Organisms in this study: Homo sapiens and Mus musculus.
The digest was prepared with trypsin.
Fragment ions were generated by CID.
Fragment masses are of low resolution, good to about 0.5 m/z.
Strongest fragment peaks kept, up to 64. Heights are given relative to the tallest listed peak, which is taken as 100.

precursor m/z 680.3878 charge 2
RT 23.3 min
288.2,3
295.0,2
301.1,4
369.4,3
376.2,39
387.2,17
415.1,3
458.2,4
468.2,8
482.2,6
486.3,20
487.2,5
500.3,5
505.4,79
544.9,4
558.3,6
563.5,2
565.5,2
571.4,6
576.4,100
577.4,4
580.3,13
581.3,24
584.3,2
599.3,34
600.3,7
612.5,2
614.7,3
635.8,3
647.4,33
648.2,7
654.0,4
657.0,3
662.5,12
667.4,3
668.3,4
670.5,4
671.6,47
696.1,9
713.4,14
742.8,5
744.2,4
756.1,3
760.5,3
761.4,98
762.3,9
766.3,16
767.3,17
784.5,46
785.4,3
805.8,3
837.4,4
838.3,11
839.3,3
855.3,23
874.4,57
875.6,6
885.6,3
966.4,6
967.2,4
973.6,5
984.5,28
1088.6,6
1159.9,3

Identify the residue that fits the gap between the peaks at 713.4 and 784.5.
With a residue mass of 71.0, alanine (A) matches the gap of 71.1.

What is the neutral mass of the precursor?
M = (m/z − 1.00728) × 2 = 1358.761 Da.

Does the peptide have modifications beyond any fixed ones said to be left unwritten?
Yes, the peptide has a TMT 6/10/11-plex tag on K11.

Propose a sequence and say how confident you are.
VTADVINAAEK(tmt)
Confidence: almost certain, 99%
Alternatives: -

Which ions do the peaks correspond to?
y1 at 376.2 | y2 at 505.4 | y3 at 576.4 | y4 at 647.4 | y5 at 761.4 | y6 at 874.4 | y7 at 973.6 | y8 at 1088.6 | y8^2 at 544.9 | y9^2 at 580.3 | b4 at 387.2 | b5 at 486.3 | b6 at 599.3 | b7 at 713.4 | b8 at 784.5 | b9 at 855.3 | b10 at 984.5 | y3-18 at 558.3 | b5-18 at 468.2 | b6-18 at 581.3 | b8-18 at 766.3 | b8-17 at 767.3 | b9-18 at 837.4 | b9-17 at 838.3 | b10-18 at 966.4 | precursor-18^2 at 671.6 | b5 isotope at 487.2 | y3 isotope at 577.4 | b6 isotope at 600.3 | y4 isotope at 648.2 | y5 isotope at 762.3 | b8 isotope at 785.4 | b9-17 isotope at 839.3 | y6 isotope at 875.6

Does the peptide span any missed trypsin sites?
No missed sites.

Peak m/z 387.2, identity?
For m/z 387.2, the assignment is b4: the first 4 residues (VTAD), charge 1+.

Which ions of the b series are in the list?
b4, b5, b6, b7, b8, b9 and b10.

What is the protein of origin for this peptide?
D-3-phosphoglycerate dehydrogenase (PHGDH, O43175, Homo sapiens), residues 59 to 69; it is shared, with other genes numbering 1.